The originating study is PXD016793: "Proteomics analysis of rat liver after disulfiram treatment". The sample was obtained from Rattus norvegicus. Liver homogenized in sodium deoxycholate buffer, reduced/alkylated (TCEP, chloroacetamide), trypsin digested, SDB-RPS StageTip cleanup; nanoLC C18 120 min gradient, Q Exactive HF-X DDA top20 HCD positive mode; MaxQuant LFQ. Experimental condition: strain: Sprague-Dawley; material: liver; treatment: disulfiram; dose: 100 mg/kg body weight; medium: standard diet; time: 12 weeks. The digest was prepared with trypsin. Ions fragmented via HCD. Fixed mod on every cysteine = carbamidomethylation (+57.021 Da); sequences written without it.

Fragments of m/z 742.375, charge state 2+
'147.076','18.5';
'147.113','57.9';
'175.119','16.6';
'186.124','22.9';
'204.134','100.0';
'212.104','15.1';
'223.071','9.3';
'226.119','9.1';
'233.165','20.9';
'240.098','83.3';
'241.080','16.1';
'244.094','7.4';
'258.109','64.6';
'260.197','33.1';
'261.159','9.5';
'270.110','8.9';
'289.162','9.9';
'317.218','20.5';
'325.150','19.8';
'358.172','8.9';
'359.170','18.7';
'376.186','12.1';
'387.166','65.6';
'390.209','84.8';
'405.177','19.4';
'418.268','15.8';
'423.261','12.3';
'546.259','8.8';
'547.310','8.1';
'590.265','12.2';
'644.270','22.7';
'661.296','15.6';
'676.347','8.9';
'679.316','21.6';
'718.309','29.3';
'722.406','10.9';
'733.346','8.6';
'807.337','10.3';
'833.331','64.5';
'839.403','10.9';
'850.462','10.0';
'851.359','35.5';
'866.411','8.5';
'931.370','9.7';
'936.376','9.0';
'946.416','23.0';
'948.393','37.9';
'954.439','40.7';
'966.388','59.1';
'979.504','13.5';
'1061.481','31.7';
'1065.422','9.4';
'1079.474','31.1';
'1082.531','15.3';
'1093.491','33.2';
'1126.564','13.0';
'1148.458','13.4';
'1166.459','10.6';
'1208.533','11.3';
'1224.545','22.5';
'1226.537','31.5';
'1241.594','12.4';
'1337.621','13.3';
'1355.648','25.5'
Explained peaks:
147.113 → y1 +K
260.197 → y2 +L
423.261 → y3 +Y
722.406 → y6 +GEL
850.462 → y7 +Q
979.504 → y8 +E
1126.564 → y9 +F
1241.594 → y10 +D
1355.648 → y11 +N
358.172 → b3 +KND
948.393 → b8
1061.481 → b9 +L
1224.545 → b10 +Y
1337.621 → b11 +L
226.119 → b2-NH3
931.370 → b8-NH3
387.166 → int(FEQ-H2O)
405.177 → int(FEQ)
Best candidate: KNDFEQGELYLK
Confidence: near certain
Other candidates: none in contention
Formula: C67H102N16O22
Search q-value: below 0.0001
Protein's organism: Rattus norvegicus
Precursor neutral mass: 1482.735 Da
Order not fixed by the main ion series: G7-E8